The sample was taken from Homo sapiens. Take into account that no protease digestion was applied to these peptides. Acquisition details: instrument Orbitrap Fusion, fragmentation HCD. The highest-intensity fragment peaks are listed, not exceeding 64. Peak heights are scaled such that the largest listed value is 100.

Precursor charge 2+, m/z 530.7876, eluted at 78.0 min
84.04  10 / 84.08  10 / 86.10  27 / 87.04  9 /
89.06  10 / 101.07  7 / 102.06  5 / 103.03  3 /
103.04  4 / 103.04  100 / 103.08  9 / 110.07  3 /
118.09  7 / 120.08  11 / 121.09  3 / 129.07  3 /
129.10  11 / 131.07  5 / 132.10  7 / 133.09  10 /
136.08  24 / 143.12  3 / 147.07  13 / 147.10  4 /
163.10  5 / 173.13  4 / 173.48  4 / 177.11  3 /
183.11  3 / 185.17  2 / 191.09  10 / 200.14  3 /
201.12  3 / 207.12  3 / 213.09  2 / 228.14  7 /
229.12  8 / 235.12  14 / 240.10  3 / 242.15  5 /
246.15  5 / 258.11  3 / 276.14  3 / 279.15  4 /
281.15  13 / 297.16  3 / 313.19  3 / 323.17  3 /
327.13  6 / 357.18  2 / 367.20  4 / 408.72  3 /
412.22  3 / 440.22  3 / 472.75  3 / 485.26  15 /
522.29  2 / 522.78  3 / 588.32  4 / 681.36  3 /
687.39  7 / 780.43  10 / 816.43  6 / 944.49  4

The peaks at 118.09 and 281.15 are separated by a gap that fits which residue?
Between the peaks lies a gap of 163.06, matching tyrosine (Y), for which the residue mass is 163.06.

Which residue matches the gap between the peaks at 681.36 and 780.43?
They sit 99.07 apart, and that matches valine (V) (residue mass 99.07).

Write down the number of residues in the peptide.
Peptide length = 9 residues.

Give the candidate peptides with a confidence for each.
IQPDNIVYV - 95%

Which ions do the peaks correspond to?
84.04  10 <imm(Q-NH3)> / 84.08  10 <unassigned> / 86.10  27 <imm(L/I)> / 87.04  9 <unassigned> /
89.06  10 <unassigned> / 101.07  7 <imm(Q)> / 102.06  5 <unassigned> / 103.03  3 <unassigned> /
103.04  4 <unassigned> / 103.04  100 <unassigned> / 103.08  9 <unassigned> / 110.07  3 <unassigned> /
118.09  7 <y1> / 120.08  11 <unassigned> / 121.09  3 <unassigned> / 129.07  3 <unassigned> /
129.10  11 <unassigned> / 131.07  5 <unassigned> / 132.10  7 <unassigned> / 133.09  10 <unassigned> /
136.08  24 <imm(Y)> / 143.12  3 <unassigned> / 147.07  13 <unassigned> / 147.10  4 <unassigned> /
163.10  5 <unassigned> / 173.13  4 <unassigned> / 173.48  4 <unassigned> / 177.11  3 <unassigned> /
183.11  3 <unassigned> / 185.17  2 <unassigned> / 191.09  10 <unassigned> / 200.14  3 <unassigned> /
201.12  3 <unassigned> / 207.12  3 <unassigned> / 213.09  2 <unassigned> / 228.14  7 <unassigned> /
229.12  8 <unassigned> / 235.12  14 <unassigned> / 240.10  3 <unassigned> / 242.15  5 <b2> /
246.15  5 <unassigned> / 258.11  3 <unassigned> / 276.14  3 <unassigned> / 279.15  4 <unassigned> /
281.15  13 <y2> / 297.16  3 <unassigned> / 313.19  3 <unassigned> / 323.17  3 <unassigned> /
327.13  6 <unassigned> / 357.18  2 <unassigned> / 367.20  4 <unassigned> / 408.72  3 <unassigned> /
412.22  3 <unassigned> / 440.22  3 <unassigned> / 472.75  3 <unassigned> / 485.26  15 <unassigned> /
522.29  2 <unassigned> / 522.78  3 <unassigned> / 588.32  4 <unassigned> / 681.36  3 <b6> /
687.39  7 <unassigned> / 780.43  10 <b7> / 816.43  6 <unassigned> / 944.49  4 <unassigned>
Probably mixed in: QLAFQVEQV [z=2] - 246.15 y2, 313.19 b3, 588.32 b5, 687.39 b6, 816.43 b7, 944.49 b8